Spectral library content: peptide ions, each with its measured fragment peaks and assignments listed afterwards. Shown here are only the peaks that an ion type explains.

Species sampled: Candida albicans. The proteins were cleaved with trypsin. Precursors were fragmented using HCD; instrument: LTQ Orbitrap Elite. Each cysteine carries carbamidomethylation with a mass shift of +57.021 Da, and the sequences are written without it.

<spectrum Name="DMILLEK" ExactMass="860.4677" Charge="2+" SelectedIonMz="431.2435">
<mz_values>219.0810 104.0538 147.1136 502.3262 258.1461 276.1569 129.1031 615.4112 247.0759 389.2419 130.0872 229.0654 340.2616 102.0560 360.1612 356.2182 469.3056</mz_values>
<intensity_values>100.0 48.4 45.2 40.9 38.0 36.3 36.2 35.2 33.2 32.7 21.2 9.5 8.7 7.0 6.6 5.4 3.3</intensity_values>
<annotation>"a(2)" "imm(M)" "y(1)" "y(4)" "y(2)-H2O" "y(2)" "y(1)-H2O" "y(5)" "b(2)" "y(3)" "y(1)-NH3" "b(2)-H2O" "internal ILL" "imm(E)" "b(3)" "internal LLE" "internal ILLE"</annotation>
</spectrum>
Confidence in the match: near certain

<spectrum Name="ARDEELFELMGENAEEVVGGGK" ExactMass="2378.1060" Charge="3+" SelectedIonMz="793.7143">
<mz_values>120.0817 990.4584 318.1791 1103.5442 417.2493 714.3454 104.0539 1145.5483 102.0560 861.4149 645.3566 774.4059 1234.5890 129.1031 959.4851 601.2618 845.4405 261.1581 516.3193 277.1193 147.1138 962.4626 1075.5470 204.1357 187.0724 130.0871 495.7326 1276.5947 201.1243 1088.5337 1128.5209 215.1402 301.1137 159.0774 186.0879 431.2112 372.1535 243.1338 186.1246 686.3554 1071.5043 833.4242 189.0707 1420.6494 229.1184 843.3976 472.2169 444.1756 803.3729 244.0930 201.0883 158.0937</mz_values>
<intensity_values>100.0 96.9 57.7 43.4 39.6 37.2 35.5 32.5 25.4 24.7 22.8 21.7 19.5 19.3 18.8 18.2 18.0 17.3 17.1 15.2 15.2 13.5 12.0 11.4 11.3 11.2 10.8 10.6 9.3 8.9 7.8 6.7 6.6 6.3 6.2 6.0 5.9 5.8 5.5 5.4 5.4 5.4 5.4 5.1 5.1 5.0 4.9 4.9 4.8 4.8 4.6 4.4</intensity_values>
<annotation>"imm(F)" "b(8)" "y(4)" "b(9)" "y(5)" "b(6)" "imm(M)" "y(12)" "imm(E)" "b(7)" "y(7)" "y(8)" "b(10)" "y(1)-H2O" "y(10)" "b(5)" "y(9)" "y(3)" "y(6)" "internal FE" "y(1)" "a(8)" "a(9)" "y(2)" "internal GE" "y(1)-NH3" "b(8)++" "y(13)" "internal EV-CO" "y(11)" "y(12)-NH3" "internal EL-CO" "internal GEN" "internal GE-CO" "internal NA" "b(7)++" "internal GENA" "internal EL" "y(2)-H2O" "a(6)" "y(11)-NH3" "a(7)" "internal MG" "b(12)" "internal EV" "b(7)-H2O" "b(4)" "internal ENAE" "b(14)++" "internal EN" "internal AE" "internal NA-CO"</annotation>
</spectrum>
Confidence in the match: near certain

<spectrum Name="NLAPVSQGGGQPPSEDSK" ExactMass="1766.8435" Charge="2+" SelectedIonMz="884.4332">
<mz_values>759.3563 228.1356 299.1732 200.1406 1470.6938 169.1345 1469.6978 1058.4806 1273.5718 735.3514 197.1298 662.3033 234.1461 526.2153 741.3428 282.1457 211.1089 284.1620 1001.4609 169.0981 349.1737 1169.5101 281.1628 141.1032 216.0997 1186.5492 770.8659 944.4409 147.1136 565.2470 613.2519 726.8430 870.3883 129.1042 1452.6532 266.1533 268.1682 396.2290 300.1331 992.4793 1041.4459 478.2188 644.2966 469.2430 1540.7184 411.1932 1256.5348 130.0877 1009.5032 726.3488 1451.6908 195.1152 495.2977</mz_values>
<intensity_values>100.0 54.8 32.0 25.4 21.3 21.1 21.1 17.9 17.5 16.7 11.0 10.1 10.0 9.6 9.1 8.5 8.2 8.0 5.7 5.6 5.2 4.7 4.5 4.0 3.8 3.8 3.7 3.6 3.6 3.3 3.0 2.9 2.9 2.9 2.6 2.5 2.5 2.4 2.3 2.2 2.2 2.1 2.0 1.9 1.9 1.9 1.8 1.8 1.6 1.5 1.3 1.2 1.2</intensity_values>
<annotation>"y(7)" "b(2)" "b(3)" "a(2)" "y(15) iso1" "internal PV-CO" "y(15)" "y(11)" "y(13)" "y(15)++" "internal PV" "y(6)" "y(2)" "internal PPSED" "y(7)-H2O" "b(3)-NH3" "b(2)-NH3" "internal PVS" "y(10)" "internal AP" "y(3)" "y(12)-NH3" "b(3)-H2O" "internal AP-CO" "internal SQ" "y(12)" "y(16)++" "y(9)" "y(1)" "y(5)" "internal PPSEDS" "y(15)-NH3++" "y(8)-NH3" "y(1)-H2O" "y(15)-NH3" "internal PVS-H2O" "internal APV" "b(4)" "internal QGGG" "b(11)-NH3" "y(11)-NH3" "y(4)" "y(6)-H2O" "internal PVSQG" "y(16)" "internal PPSE" "y(13)-NH3" "y(1)-NH3" "b(11)" "y(15)-H2O++" "y(15)-H2O" "internal PP" "b(5)"</annotation>
</spectrum>
Confidence in the match: near certain

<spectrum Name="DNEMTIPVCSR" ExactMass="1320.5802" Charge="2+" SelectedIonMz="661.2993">
<mz_values>618.3066 230.0786 832.4412 359.1219 175.1201 731.3929 963.4817 342.0949 102.0559 213.0524 601.2808 1092.5254 573.1973 202.0832 104.0538 212.0676 158.0935 405.1555 422.1871</mz_values>
<intensity_values>100.0 38.4 35.5 31.6 29.4 17.1 16.4 13.9 11.7 8.3 8.2 7.3 6.8 6.6 5.5 5.5 5.2 5.1 4.6</intensity_values>
<annotation>"y(5)" "b(2)" "y(7)" "b(3)" "y(1)" "y(6)" "y(8)" "b(3)-NH3" "imm(E)" "b(2)-NH3" "y(5)-NH3" "y(9)" "b(5)-H2O" "a(2)" "imm(M)" "b(2)-H2O" "y(1)-NH3" "y(3)-NH3" "y(3)"</annotation>
</spectrum>
Confidence in the match: near certain